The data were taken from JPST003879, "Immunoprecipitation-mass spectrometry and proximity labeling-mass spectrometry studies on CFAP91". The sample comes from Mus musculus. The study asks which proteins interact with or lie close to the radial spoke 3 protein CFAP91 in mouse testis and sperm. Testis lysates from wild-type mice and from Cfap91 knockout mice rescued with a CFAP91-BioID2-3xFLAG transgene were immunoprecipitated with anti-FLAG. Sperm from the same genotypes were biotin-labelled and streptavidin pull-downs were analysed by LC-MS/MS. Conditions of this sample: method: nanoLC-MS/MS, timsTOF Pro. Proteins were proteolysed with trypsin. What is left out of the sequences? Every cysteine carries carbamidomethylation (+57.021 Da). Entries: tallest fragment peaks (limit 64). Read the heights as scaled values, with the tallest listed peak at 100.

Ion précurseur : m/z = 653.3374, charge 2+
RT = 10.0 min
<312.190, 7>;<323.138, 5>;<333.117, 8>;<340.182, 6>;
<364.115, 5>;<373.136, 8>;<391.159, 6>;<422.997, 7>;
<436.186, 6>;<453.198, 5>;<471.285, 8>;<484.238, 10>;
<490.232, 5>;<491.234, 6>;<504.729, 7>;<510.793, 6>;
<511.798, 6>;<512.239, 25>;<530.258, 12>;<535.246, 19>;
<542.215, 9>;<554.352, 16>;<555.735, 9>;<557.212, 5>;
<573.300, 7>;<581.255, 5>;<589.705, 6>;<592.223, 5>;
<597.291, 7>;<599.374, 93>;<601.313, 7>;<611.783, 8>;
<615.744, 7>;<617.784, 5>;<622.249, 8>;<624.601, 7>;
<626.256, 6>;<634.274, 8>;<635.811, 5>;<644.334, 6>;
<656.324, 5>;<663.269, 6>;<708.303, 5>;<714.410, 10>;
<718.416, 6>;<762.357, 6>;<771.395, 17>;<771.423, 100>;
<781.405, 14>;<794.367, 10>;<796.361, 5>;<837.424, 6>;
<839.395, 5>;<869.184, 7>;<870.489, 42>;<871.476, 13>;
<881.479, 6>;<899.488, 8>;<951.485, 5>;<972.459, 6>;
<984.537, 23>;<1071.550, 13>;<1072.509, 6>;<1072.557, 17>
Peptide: SFSNVGDPEIIK
P(correct): 99%
Formula: C58H92N14O20 | Monoisotopic mass: 1304.6612 Da | Share of listed intensity explained: 43% | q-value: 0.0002 | Species: Mus musculus | Precursor neutral mass: 1304.660 Da
Peak annotations:
y7: 771.42
y5: 599.37
y8: 870.49
y9: 984.54
b5: 535.25
y10: 1071.55
y6: 714.41
y11-NH3++: 601.31
precursor-H2O++: 644.33
b4: 436.19